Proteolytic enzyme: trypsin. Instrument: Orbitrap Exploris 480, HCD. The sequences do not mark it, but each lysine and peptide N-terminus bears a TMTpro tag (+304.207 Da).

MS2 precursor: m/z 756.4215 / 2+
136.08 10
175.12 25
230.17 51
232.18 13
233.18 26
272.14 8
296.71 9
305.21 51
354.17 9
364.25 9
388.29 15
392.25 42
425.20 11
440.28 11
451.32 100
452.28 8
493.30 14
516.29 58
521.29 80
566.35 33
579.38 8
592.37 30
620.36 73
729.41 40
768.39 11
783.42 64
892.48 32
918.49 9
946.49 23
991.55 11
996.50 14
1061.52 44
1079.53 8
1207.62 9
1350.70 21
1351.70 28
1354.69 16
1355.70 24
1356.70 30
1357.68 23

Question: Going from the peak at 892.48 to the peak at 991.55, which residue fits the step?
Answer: The spacing of 99.07 matches valine (V), whose residue mass is 99.07.

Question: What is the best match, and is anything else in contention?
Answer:
1. SEVYYDK, 99%

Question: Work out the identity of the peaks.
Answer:
| m/z | ion |
|---|---|
| 451.32 | y1 |
| 566.35 | y2 |
| 729.41 | y3 |
| 892.48 | y4 |
| 991.55 | y5 |
| 392.25 | b1 |
| 521.29 | b2 |
| 620.36 | b3 |
| 783.42 | b4 |
| 946.49 | b5 |
| 1061.52 | b6 |
| 364.25 | a1 |
| 493.30 | a2 |
| 592.37 | a3 |
| 918.49 | a5 |
| 136.08 | imm(Y) |
| 305.21 | whole tag |

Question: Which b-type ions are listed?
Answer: b1, b2, b3, b4, b5 and b6.

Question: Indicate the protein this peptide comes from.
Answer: 11-beta-hydroxysteroid dehydrogenase 1 (Hsd11b1, P50172), residues 254 to 260.